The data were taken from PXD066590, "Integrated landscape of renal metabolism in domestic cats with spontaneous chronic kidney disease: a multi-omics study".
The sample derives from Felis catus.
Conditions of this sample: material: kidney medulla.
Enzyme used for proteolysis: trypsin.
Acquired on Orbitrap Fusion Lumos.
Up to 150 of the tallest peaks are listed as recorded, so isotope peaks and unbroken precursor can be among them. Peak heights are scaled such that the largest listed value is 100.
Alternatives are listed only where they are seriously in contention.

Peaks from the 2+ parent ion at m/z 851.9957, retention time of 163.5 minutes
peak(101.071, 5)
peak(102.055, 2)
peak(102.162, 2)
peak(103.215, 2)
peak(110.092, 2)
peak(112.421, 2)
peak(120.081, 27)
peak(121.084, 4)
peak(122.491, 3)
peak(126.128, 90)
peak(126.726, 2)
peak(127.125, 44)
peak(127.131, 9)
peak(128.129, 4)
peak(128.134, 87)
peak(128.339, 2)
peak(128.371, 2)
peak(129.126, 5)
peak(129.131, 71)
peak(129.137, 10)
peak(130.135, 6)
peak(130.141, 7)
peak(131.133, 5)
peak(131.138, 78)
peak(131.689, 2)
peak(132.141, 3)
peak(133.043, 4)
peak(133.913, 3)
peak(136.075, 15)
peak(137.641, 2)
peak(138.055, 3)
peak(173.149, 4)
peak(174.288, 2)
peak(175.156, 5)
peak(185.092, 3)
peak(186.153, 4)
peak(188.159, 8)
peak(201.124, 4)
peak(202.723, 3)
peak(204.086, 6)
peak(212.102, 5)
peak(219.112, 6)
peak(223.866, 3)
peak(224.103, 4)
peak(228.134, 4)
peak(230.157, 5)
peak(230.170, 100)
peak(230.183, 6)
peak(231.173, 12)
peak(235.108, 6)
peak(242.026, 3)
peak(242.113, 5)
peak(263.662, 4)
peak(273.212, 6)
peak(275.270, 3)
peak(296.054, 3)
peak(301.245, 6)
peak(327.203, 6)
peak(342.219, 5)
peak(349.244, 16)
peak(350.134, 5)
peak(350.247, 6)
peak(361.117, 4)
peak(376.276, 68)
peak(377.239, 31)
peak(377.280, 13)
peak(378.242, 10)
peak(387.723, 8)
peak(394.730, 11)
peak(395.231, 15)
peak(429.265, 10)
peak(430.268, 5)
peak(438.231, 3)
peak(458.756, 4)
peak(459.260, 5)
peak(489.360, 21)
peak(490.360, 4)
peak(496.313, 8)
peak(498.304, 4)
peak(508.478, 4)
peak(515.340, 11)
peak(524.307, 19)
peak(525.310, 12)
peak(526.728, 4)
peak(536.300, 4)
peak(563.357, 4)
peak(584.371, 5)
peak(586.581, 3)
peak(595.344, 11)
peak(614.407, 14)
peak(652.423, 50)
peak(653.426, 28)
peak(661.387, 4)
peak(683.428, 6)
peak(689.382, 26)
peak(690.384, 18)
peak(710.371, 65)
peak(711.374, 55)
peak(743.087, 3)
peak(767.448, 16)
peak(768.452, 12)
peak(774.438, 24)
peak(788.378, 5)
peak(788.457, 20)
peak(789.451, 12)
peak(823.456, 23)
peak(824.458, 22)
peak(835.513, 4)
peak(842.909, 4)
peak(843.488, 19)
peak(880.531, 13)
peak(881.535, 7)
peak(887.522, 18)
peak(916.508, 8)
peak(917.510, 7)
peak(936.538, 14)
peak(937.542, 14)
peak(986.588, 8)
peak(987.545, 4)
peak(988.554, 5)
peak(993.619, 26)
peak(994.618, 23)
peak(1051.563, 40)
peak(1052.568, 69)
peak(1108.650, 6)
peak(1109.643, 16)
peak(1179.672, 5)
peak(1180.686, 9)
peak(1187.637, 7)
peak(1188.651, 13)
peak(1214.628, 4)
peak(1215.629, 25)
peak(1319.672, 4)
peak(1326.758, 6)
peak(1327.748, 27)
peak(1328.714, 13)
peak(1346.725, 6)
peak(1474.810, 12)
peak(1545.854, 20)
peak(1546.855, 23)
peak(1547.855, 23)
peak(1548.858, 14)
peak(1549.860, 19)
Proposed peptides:
1) (+229.16)-FFADLLDYIK(+229.16) (prob. 99%)
Modified residues: a TMT 6/10/11-plex tag on the N-terminus and a TMT 6/10/11-plex tag on K10
Monoisotopic mass: 1701.9747 Da
Backbone bonds with an ion: 9 of 9
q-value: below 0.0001
Protein match: Hypoxanthine phosphoribosyltransferase (HPRT1, A0ABI7ZXS3)
Protein positions: 74-83
Protein's organism: Felis catus
Precursor neutral mass: 1701.977 Da
Peak labels: 120.081 (F immonium), 121.084 (F immonium isotope), 126.128 (reporter ion), 127.125 (reporter ion), 127.131 (reporter ion), 128.129 (reporter ion), 128.134 (reporter ion), 129.126 (reporter ion), 129.131 (reporter ion), 129.137 (reporter ion), 130.135 (reporter ion), 130.141 (reporter ion), 131.133 (reporter ion), 131.138 (reporter ion), 132.141 (reporter ion isotope), 136.075 (Y immonium), 230.170 (tag ion), 231.173 (tag ion isotope), 349.244 (a1), 350.247 (a1 isotope), 376.276 (y1), 377.239 (b1), 377.280 (y1 isotope), 378.242 (b1 isotope), 489.360 (y2), 490.360 (y2 isotope), 496.313 (a2), 524.307 (b2), 525.310 (b2 isotope), 595.344 (b3), 652.423 (y3), 653.426 (y3 isotope), 710.371 (b4), 711.374 (b4 isotope), 767.448 (y4), 768.452 (y4 isotope), 823.456 (b5), 824.458 (b5 isotope), 843.488 (parent-NH3 2+), 880.531 (y5), 881.535 (y5 isotope), 936.538 (b6), 937.542 (b6 isotope), 993.619 (y6), 994.618 (y6 isotope), 1051.563 (b7), 1108.650 (y7), 1179.672 (y8), 1214.628 (b8), 1326.758 (y9)